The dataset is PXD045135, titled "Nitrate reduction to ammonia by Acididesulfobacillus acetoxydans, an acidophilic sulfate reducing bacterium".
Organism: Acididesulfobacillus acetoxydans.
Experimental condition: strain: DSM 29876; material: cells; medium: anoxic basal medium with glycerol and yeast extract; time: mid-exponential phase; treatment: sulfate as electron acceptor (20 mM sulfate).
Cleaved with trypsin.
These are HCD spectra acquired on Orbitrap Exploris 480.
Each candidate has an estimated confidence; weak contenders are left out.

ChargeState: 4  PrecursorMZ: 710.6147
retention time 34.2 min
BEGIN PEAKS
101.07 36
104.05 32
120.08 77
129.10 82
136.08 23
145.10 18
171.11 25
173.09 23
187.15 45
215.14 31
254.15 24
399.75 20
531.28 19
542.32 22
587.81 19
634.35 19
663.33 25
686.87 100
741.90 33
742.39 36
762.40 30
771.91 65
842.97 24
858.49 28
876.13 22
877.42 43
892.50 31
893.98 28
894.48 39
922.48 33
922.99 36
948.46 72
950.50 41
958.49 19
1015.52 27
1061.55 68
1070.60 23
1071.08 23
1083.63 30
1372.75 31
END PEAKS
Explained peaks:
ion	m/z
y5	663.33
y6	762.40
y7	877.42
y8	948.46
y9	1061.55
y9++	531.28
y10++	587.81
y12	1372.75
y12++	686.87
b2	215.14
y13-H2O++	741.90
y13-NH3++	742.39
a2	187.15
GL internal	171.11
immonium Q	101.07
immonium M	104.05
immonium F	120.08
Top candidate: LTNN(deam)GLDKGFFMQPTILADVDNKMR [low, 50%]; or LTNNGLDKGFFMQPTILADVDNKMR isolated at M+1 [very low, 20%]; or LTN(deam)NGLDKGFFMQPTILADVDNKMR [very low, 10%]; or LTNNGLDKGFFMQ(deam)PTILADVDNKMR [very low, 5%]
Source protein: Aldehyde dehydrogenase B (DEACI_0771, A0A8S0WW96); Residues: 358-382; Taxon: Acididesulfobacillus acetoxydans